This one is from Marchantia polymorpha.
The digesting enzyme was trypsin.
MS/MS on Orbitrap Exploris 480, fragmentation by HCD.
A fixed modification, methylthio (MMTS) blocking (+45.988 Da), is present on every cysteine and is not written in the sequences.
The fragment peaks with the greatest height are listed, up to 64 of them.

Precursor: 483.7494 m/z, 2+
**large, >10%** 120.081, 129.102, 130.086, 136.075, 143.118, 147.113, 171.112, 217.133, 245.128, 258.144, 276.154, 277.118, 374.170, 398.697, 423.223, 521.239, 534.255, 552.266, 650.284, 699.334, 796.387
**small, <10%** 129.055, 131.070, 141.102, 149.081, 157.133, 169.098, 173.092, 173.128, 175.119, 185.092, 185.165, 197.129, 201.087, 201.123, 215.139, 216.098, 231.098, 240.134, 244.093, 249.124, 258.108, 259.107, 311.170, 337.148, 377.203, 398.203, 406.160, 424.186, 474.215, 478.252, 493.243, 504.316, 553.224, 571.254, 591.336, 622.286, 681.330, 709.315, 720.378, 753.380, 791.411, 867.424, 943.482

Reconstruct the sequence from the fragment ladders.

Taking the precursor at m/z 483.7494 with its charge of 2+, we get a neutral mass of 965.484 Da.

The y ladder begins at 19.018 (water plus a proton) and is read from the C-terminus:
y1 147.113: +128.095 = K
y2 276.154: +129.041 = E
y3 423.223: +147.069 = F
y4 552.266: +129.043 = E
y5 699.334: +147.068 = F
y6 796.387: +97.053 = P
y7 867.424: +71.037 = A
Last y ion to whole peptide (MH+): 99.07 = V

Spectrum assigned to VAPFEFEK (calc. 965.486 Da).

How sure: confident, 99%
Peak labels:
120.08	imm F
129.10	y1-H2O
130.09	y1-NH3
141.10	internal-AP-CO
143.12	a2
147.11	y1
169.10	internal-AP
171.11	b2
217.13	internal-PF-CO
245.13	internal-PF
249.12	internal-FE-CO
258.14	y2-H2O
259.11	internal-FE-H2O
276.15	y2
277.12	internal-FE
374.17	internal-PFE
398.70	y6^2
406.16	internal-EFE
423.22	y3
424.19	internal-FEF
521.24	internal-PFEF
534.26	y4-H2O
552.27	y4
553.22	internal-FEFE
650.28	internal-PFEFE
699.33	y5
796.39	y6
867.42	y7